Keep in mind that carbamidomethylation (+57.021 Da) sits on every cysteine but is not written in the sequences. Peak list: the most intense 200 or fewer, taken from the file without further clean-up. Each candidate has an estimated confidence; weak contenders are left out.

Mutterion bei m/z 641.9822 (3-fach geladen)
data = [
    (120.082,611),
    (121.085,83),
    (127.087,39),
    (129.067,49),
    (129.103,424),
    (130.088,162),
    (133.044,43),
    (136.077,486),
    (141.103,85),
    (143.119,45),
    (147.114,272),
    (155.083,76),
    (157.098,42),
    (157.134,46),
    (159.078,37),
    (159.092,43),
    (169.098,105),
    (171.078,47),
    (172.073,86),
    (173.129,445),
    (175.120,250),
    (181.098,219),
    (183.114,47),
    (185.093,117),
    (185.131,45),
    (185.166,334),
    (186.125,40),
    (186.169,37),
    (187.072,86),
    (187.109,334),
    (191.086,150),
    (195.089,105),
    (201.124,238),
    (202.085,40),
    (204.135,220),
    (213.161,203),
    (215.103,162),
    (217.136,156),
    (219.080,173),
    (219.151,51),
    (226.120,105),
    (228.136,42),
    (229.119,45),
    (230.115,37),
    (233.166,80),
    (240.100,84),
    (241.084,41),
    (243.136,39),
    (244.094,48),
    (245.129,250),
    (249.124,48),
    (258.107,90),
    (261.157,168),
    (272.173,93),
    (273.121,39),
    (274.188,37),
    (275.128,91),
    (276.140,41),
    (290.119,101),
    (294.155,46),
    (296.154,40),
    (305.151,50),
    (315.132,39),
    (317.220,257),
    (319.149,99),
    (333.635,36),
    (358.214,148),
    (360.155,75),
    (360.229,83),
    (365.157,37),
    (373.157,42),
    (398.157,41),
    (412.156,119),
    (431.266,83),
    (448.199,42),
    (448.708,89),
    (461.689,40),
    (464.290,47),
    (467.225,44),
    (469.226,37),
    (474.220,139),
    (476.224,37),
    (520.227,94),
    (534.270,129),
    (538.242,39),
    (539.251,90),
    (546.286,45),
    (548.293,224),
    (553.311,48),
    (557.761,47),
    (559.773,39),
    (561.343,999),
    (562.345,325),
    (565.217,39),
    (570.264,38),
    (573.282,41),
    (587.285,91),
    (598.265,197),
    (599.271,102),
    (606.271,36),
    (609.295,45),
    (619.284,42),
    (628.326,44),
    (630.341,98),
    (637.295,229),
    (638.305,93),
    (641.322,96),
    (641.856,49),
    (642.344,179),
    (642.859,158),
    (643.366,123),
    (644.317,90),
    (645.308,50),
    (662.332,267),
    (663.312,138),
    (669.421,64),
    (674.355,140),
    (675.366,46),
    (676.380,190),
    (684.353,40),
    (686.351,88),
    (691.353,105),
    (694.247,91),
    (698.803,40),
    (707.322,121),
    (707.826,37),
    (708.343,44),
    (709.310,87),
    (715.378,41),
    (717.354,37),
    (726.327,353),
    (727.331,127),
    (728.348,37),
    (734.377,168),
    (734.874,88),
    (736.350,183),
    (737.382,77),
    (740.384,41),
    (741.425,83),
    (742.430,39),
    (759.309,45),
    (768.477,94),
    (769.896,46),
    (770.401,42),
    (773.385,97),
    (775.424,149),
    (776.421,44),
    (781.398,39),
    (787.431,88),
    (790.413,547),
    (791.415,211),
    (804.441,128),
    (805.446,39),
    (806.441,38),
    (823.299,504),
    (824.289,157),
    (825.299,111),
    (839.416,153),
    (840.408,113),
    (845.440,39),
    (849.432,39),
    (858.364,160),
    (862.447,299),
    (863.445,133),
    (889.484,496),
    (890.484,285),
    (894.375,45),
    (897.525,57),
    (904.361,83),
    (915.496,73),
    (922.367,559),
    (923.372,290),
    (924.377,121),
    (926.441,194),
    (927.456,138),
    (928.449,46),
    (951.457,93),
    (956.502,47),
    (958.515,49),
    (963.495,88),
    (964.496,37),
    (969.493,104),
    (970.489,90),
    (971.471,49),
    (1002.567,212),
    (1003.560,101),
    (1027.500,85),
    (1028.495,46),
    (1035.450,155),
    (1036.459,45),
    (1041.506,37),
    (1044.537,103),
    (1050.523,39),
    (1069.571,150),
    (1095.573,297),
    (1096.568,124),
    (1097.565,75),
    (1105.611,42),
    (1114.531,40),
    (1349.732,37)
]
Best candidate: M[Oxidation]KECEEVIVNDPFLGK, confident
Mods: oxidation on M1
Molecular formula: C83H134N20O28S2
Theoretical neutral mass: 1922.9118 Da
Error: +6.7 ppm
Explained intensity: 33%
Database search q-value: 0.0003
Source protein: Eukaryotic translation initiation factor 3 subunit E (TIF3E1, Q9C5Z3)
Protein positions: 310-325
Residues the ladder does not order: M1-K2, E3-C4, N10-D11
Peak assignments: 561.34 y5; 120.08 imm(F); 922.37 b7; 790.41 y7; 823.30 b6; 889.48 y8; 129.10 y1-18; 187.11 y2-17; 562.35 y5 isotope; 923.37 b7 isotope; 890.48 y8 isotope; 147.11 y1; 317.22 y3; 204.14 y2; 1002.57 y9; 791.42 y7 isotope; 130.09 y1-17; 1035.45 b8; 358.21 internal-PFL; 924.38 b7 2nd isotope; 412.16 b6^2+; 773.39 y7-17; 904.36 b7-18; 121.09 imm(F) isotope; 360.16 internal-DPF; 464.29 y4; 1036.46 b8 isotope; 894.38 a7; 133.04 imm(C(cam)); 276.14 b2; 186.13 y2-18; 461.69 b7^2+; 565.22 b4

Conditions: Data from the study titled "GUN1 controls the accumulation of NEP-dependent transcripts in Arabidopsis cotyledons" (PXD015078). The biological material was derived from Arabidopsis thaliana. Experimental condition: strain: Col-0; genotype: wild type; material: seedlings (cotyledons); treatment: lincomycin; time: 6 days after sowing; extract: soluble protein fraction. Protein cleavage by trypsin. The instrument was Q Exactive.